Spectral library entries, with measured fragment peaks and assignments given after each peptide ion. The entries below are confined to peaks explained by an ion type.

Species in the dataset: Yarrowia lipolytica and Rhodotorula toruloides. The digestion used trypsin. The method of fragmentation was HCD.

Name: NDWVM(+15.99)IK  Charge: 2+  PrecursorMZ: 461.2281
129.101(0.132) (y1-H2O)
130.085(0.112) (y1-NH3)
147.112(0.257) (y1)
159.091(0.323) (Imm-W)
202.081(0.295) (a2)
212.066(0.067) (b2-H2O)
213.049(0.150) (b2-NH3)
230.076(0.338) (b2)
260.196(0.202) (y2)
338.179(0.140) (y5-NH3++)
343.231(0.095) (y3-CH4SO)
395.197(0.052) (y6-H2O++)
407.231(0.475) (y3)
416.155(0.121) (b3)
433.189(0.109) (int WVM(+15.99))
442.302(0.244) (y4-CH4SO)
506.299(1.000) (y4)
628.380(0.249) (y5-CH4SO)
675.354(0.151) (y5-NH3)
692.379(0.736) (y5)
743.401(0.078) (y6-CH4SO)
807.407(0.250) (y6)
Match probability: 99%

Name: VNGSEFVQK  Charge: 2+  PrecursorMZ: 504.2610
129.102(0.082) (y1-H2O)
130.086(0.047) (y1-NH3)
147.113(0.154) (y1)
172.071(0.037) (int NG)
186.123(0.073) (a2)
197.092(0.163) (b2-NH3)
214.119(0.267) (b2)
253.130(0.025) (b3-H2O)
257.161(0.082) (y2-H2O)
258.145(0.127) (y2-NH3)
271.141(0.048) (b3)
275.172(0.187) (y2)
341.147(0.051) (b4-NH3)
374.241(0.101) (y3)
421.172(0.029) (int GSEF)
445.723(0.060) (y8-H2O++)
454.730(0.041) (y8++)
495.257(0.166) (precursor-H2O++)
495.749(0.040) (precursor-NH3++)
521.309(0.176) (y4)
617.256(0.068) (b6-NH3)
632.345(0.022) (y5-H2O)
634.286(0.030) (b6)
650.351(0.203) (y5)
737.384(0.143) (y6)
776.392(0.043) (y7-H2O)
794.405(1.000) (y7)
890.433(0.023) (y8-H2O)
891.421(0.339) (y8-NH3)
908.447(0.678) (y8)
Match probability: 99%

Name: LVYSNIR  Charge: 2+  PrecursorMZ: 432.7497
136.075(0.077) (Imm-Y)
175.119(0.058) (y1)
185.165(0.475) (a2)
213.160(0.112) (b2)
288.203(0.048) (y2)
326.675(0.016) (y5++)
365.146(0.015) (int YSN)
402.247(0.023) (y3)
489.279(0.138) (y4)
634.330(0.031) (y5-H2O)
635.315(0.025) (y5-NH3)
652.342(1.000) (y5)
751.411(0.125) (y6)
Match probability: 99%

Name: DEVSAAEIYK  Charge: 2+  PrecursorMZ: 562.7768
129.102(0.047) (y1-H2O)
130.086(0.050) (y1-NH3)
136.075(0.060) (Imm-Y)
147.113(0.092) (y1)
159.113(0.029) (int VS-CO)
187.108(0.046) (int VS)
217.082(0.512) (a2)
245.077(0.859) (b2)
310.177(0.123) (y2)
344.145(0.081) (b3)
359.157(0.066) (int SAAE)
423.258(0.039) (y3)
552.304(0.046) (y4)
623.341(0.145) (y5)
694.377(0.237) (y6)
763.397(0.027) (y7-H2O)
781.408(1.000) (y7)
880.476(0.507) (y8)
Match probability: 99%